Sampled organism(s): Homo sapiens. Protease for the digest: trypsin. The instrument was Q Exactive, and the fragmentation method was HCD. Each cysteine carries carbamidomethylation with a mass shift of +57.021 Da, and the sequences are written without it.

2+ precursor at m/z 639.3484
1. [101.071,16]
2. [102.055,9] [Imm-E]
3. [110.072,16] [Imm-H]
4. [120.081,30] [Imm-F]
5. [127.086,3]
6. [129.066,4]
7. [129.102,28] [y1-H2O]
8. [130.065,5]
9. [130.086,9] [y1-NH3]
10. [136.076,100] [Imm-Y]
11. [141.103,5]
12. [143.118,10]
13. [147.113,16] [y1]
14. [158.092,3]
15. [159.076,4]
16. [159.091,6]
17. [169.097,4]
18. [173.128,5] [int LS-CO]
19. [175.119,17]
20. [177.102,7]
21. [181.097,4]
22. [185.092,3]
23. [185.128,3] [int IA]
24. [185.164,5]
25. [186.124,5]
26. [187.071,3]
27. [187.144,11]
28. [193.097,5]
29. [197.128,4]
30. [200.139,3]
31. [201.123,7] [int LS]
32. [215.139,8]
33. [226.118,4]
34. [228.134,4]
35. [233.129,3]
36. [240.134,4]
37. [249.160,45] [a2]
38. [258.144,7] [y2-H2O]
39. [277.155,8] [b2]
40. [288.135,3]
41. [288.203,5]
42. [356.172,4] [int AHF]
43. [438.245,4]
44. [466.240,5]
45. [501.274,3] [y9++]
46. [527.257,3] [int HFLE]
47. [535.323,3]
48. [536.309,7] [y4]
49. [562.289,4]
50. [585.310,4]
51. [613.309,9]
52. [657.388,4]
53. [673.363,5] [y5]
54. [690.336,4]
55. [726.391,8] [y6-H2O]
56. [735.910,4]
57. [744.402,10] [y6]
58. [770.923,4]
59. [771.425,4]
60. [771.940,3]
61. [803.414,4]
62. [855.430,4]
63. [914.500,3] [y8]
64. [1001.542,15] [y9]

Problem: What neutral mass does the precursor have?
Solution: 1276.682 Da, obtained as 2 × (m/z − 1.00728).

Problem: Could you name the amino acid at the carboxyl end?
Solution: The residue is lysine (K).

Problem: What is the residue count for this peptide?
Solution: It has 11 residues.

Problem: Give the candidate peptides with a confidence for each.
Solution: {"YLSGIAHFLEK": "99%"}

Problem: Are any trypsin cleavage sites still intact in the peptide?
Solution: Missed sites: 0.